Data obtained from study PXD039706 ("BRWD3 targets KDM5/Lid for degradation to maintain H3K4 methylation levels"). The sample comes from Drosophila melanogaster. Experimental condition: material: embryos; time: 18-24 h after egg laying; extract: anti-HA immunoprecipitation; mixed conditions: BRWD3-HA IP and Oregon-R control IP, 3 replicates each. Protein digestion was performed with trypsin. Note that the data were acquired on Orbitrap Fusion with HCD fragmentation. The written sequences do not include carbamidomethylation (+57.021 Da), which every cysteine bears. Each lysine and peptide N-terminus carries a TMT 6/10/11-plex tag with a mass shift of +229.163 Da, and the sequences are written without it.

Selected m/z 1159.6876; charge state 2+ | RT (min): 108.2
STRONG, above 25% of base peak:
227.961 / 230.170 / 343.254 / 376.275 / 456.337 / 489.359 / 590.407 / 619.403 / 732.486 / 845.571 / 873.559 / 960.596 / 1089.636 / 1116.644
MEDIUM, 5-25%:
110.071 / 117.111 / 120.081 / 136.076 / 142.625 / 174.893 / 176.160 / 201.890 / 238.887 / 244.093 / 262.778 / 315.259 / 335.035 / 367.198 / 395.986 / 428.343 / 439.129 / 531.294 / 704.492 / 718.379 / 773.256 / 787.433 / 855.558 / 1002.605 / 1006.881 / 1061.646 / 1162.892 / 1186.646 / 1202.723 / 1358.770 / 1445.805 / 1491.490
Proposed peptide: LLYLLDEINEPSVTLK
Estimated confidence: 0.99
Molecular formula: C102[13C]8H182N20[15N]2O31
Precursor mass error: +2.4 ppm
Residues whose order the peaks leave open: P11-V13
What each peak is: Y immonium (136.076), intact tag (230.170), int(NE) (244.093), a1 (315.259), b1 (343.254), y1 (376.275), a2 (428.343), b2 (456.337), y2 (489.359), y3 (590.407), b3 (619.403), a4 (704.492), b4 (732.486), b5 (845.571), y6 (873.559), b6 (960.596), y7 (1002.605), a7 (1061.646), b7 (1089.636), y8 (1116.644), b8 (1202.723), y10 (1358.770), b10 (1445.805)